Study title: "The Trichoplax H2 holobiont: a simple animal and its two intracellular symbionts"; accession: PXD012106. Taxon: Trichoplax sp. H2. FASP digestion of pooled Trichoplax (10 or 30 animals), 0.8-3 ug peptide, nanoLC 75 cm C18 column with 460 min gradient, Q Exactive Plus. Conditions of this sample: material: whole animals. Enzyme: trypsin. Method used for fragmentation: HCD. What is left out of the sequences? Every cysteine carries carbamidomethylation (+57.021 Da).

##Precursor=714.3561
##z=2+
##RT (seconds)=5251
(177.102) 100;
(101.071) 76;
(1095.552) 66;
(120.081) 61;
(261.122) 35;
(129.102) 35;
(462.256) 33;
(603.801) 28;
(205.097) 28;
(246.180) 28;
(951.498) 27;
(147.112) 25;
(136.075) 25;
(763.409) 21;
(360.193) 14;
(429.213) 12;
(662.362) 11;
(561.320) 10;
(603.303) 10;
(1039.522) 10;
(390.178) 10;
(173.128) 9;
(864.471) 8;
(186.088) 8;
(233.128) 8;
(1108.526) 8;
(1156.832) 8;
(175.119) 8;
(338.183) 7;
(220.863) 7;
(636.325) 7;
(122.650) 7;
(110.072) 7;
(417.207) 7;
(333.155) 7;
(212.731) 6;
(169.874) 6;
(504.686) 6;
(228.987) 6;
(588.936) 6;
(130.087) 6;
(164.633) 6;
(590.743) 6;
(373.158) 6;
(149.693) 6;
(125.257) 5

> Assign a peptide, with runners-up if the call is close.
GFQGSSTTTVSEVK [secure]

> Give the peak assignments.
y1 = 147.11 | y2 = 246.18 | y4 = 462.26 | y5 = 561.32 | y7 = 763.41 | y8 = 864.47 | y9 = 951.50 | y11 = 1095.55 | b2 = 205.10 | b3 = 333.16 | b4 = 390.18 | y1-H2O = 129.10 | y1-NH3 = 130.09 | y12-H2O 2+ = 603.30 | y12-NH3 2+ = 603.80 | a2 = 177.10 | int(QG) = 186.09 | imm(Q) = 101.07 | imm(F) = 120.08

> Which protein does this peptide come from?
Fatty acid desaturase domain-containing protein (TRIADDRAFT_51148, B3SCI4, Trichoplax adhaerens), residues 2 to 15.

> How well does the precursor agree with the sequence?
The calculated value is m/z 714.3543, and the resulting error is +2.6 ppm.